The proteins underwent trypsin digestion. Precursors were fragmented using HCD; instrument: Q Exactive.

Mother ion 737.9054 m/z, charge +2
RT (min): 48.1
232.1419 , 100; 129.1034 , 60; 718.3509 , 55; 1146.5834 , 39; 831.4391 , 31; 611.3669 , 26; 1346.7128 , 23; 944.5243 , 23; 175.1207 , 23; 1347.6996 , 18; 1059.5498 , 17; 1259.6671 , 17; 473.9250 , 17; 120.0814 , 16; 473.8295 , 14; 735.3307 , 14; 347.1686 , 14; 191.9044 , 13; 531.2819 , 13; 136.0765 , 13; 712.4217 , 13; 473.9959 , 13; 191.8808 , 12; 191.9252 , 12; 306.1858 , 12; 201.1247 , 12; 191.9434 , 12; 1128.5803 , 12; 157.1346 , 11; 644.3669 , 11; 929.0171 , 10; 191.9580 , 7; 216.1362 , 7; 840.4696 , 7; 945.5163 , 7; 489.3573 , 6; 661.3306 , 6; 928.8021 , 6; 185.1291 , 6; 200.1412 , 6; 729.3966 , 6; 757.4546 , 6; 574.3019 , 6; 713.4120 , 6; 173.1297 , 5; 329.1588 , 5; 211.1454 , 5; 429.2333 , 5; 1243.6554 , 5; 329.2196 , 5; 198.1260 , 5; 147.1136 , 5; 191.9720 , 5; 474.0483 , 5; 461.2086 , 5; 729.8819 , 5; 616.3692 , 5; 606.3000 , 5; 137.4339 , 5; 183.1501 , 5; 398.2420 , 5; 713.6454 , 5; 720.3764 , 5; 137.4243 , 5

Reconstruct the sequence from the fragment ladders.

The precursor at m/z 737.9054, charge 2+, has a neutral mass of 1473.796 Da.

Series: y; read from: C-terminus; start: water plus a proton (19.018):
y1 175.1207: +156.1029 = R
y2 232.1419: +57.0212 = G
y3 347.1686: +115.0267 = a mass that would fit D
y4 461.2086: +114.0400 = N
y5 574.3019: +113.0933 = L/I
y6 661.3306: +87.0287 = S
y7 718.3509: +57.0203 = G
y8 831.4391: +113.0882 = L/I
y9 944.5243: +113.0852 = L/I
y10 1059.5498: +115.0255 = D
y11 1146.5834: +87.0336 = S
y12 1259.6671: +113.0837 = L/I
y13 1346.7128: +87.0457 = S
The last y ion falls 128.09 short of MH+, which corresponds to K

b series, reading in from the N-terminus, initial value a proton (1.007):
b2 216.1362: +215.1289 = a gap, perhaps K + S
b3 329.2196: +113.0834 = L/I
b5 531.2819: +202.0623 = a gap, perhaps A + M, or C + V, or D + S
b6 644.3669: +113.0850 = L/I
b7 757.4546: +113.0877 = L/I
b? 1243.6554: +486.2008 = a gap, not read here
Step from the last b ion to MH+ less water: 213.14 = a gap, perhaps G + R

Sequence with mass gaps: KSLSDLLGSLN[115.0267 Da]GR. Each L may be isoleucine.

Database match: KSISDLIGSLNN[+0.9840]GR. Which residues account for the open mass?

115.0267 Da is N[+0.9840], whose residues add up to 115.027.
Its calculated mass is 1473.779 Da, and the precursor gives 1473.796.

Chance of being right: 99%
Interpreted peaks: y1 (175.1207), y2 (232.1419), y3 (347.1686), y4 (461.2086), y5 (574.3019), y6 (661.3306), y7 (718.3509), y8 (831.4391), y9 (944.5243), y10 (1059.5498), y11 (1146.5834), y12 (1259.6671), y13 (1346.7128), b2 (216.1362), b3 (329.2196), b5 (531.2819), b6 (644.3669), b7 (757.4546), b12 (1243.6554), y3-H2O (329.1588), y11-H2O (1128.5803), b2-H2O (198.1260), b4-H2O (398.2420), a6 (616.3692), int. SI-CO (173.1297), int. SI (201.1247)